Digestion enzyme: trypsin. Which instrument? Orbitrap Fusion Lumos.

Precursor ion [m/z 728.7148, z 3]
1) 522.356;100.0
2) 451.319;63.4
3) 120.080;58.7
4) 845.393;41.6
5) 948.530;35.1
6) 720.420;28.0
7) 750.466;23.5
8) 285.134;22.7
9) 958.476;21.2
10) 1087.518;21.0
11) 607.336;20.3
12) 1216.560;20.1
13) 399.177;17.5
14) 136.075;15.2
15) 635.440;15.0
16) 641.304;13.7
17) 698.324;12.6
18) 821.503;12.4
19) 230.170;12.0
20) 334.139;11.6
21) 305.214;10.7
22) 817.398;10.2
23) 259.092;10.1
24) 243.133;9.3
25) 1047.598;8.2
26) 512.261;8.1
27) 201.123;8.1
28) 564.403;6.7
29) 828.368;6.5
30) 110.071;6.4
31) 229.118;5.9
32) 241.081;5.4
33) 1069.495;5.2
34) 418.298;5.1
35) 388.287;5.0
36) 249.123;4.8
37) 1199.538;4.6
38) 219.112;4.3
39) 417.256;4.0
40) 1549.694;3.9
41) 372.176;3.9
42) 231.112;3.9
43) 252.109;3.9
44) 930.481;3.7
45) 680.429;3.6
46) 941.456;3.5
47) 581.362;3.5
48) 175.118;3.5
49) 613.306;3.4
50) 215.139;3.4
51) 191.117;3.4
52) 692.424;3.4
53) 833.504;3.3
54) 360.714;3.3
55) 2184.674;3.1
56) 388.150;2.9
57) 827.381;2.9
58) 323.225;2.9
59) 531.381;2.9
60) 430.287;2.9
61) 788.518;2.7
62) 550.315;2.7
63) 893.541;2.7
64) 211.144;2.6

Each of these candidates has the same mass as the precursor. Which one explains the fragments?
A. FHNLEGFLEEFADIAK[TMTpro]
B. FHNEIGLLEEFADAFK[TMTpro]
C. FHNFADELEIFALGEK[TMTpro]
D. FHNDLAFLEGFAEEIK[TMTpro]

Best fit: A

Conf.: high
Annotated peaks: y1 +K[TMTpro] 451.319, y2 +A 522.356, y3 +I 635.440, y4 +D 750.466, y5 +A 821.503, b2 +FH 285.134, b3 +N 399.177, b4 +L 512.261, b5 +E 641.304, b6 +G 698.324, b7 +F 845.393, b8 +L 958.476, b9 +E 1087.518, b10 +E 1216.560, b13 +FAD 1549.694, b7-H2O 827.381, b7-NH3 828.368, b8-NH3 941.456, b10-NH3 1199.538, a5 613.306, a7 817.398, a8 930.481, internal FA-CO 191.117, internal DI-CO 201.123, internal LE-CO 215.139, internal FA 219.112, internal DI 229.118, internal EE-H2O 241.081, internal LE 243.133, internal HN 252.109, internal EE 259.092, internal EGF 334.139, internal LEE 372.176, Imm-H 110.071, Imm-F 120.080, cleaved tag 305.214